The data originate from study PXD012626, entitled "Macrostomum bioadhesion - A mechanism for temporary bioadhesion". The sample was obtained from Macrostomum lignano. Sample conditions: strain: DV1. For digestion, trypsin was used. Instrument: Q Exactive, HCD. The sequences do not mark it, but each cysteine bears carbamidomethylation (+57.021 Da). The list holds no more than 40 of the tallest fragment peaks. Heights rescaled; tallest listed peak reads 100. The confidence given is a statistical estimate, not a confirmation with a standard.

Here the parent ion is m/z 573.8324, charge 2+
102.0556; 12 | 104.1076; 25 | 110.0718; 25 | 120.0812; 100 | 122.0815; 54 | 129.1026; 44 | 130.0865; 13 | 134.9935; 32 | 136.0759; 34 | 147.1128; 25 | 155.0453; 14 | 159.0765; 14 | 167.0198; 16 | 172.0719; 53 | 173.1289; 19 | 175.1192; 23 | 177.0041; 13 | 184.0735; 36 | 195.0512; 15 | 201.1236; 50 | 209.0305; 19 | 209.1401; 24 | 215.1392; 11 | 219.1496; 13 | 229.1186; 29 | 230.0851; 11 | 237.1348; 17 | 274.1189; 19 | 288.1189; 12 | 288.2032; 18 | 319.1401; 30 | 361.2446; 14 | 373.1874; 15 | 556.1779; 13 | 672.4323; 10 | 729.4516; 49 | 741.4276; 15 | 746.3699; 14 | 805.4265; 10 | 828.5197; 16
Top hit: GNFVGPTILTK - very high
Formula: C53H87N13O15 | Precursor error: +5.0 ppm | Matched intensity: 38% | Cleavages seen: 6 of 10 | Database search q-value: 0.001 | Neutral mass: 1145.650 Da | Residues the ladder does not order: G1-N2, P6-I8, L9-T10
Annotation: 147.11: y_1 +K, 361.24: y_3 +LT, 672.43: y_6 +PTI, 729.45: y_7 +G, 828.52: y_8 +V, 172.07: b_2 +GN, 319.14: b_3 +F, 129.10: y_1-H2O, 130.09: y_1-NH3, 155.05: b_2-NH3, 120.08: F immonium